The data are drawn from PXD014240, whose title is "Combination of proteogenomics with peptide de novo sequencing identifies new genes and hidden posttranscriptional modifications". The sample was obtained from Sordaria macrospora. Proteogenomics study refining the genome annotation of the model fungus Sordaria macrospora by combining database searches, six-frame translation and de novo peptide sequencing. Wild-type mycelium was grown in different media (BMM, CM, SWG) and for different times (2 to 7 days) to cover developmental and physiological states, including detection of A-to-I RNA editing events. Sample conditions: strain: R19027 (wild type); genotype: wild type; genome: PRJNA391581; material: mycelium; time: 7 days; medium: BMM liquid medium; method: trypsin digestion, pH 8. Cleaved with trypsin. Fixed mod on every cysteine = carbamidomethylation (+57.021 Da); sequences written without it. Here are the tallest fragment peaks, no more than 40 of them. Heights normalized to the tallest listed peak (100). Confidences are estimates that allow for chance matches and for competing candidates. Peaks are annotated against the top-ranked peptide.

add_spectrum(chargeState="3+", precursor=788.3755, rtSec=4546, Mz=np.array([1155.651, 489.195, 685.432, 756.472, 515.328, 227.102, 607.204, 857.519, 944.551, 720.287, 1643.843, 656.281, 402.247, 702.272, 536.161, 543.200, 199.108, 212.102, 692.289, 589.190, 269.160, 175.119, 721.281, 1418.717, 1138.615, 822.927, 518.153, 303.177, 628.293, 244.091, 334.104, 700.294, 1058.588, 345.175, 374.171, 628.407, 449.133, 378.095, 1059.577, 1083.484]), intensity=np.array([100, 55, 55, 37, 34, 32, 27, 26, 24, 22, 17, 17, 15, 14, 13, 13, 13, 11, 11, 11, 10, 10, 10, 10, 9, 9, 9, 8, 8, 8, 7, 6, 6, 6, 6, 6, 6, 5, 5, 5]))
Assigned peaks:
  1155.65 y11
  489.20 int(PEFD)
  685.43 y6
  756.47 y7
  515.33 y4
  227.10 int(PE)
  607.20 b6
  857.52 y8
  944.55 y9
  720.29 b7
  1643.84 y15
  402.25 y3
  702.27 b7-18
  536.16 b5
  543.20 b6-64
  199.11 int(PE-28)
  212.10 int(PN)
  692.29 a7
  589.19 b6-18
  175.12 y1
  1138.62 y11-17
  518.15 b5-18
  303.18 y2
  334.10 int(DM(+15.99)A)
  700.29 int(PEFDPN)
  1058.59 y10
  374.17 int(PEF)
  628.41 y5
  449.13 int(DDM(+15.99)A)
  378.10 int(DDM(+15.99))
Proposed peptides:
* ASDDM(+15.99)AIPEFDPNSTAGILVQR - 99%
Modifications: oxidation on M5
Formula: C100H159N27O37S
Calculated mass: 2362.1111 Da
Species: Sordaria macrospora
Precursor neutral mass: 2362.105 Da
Stretches of unproven order: A1-M5, P8-D11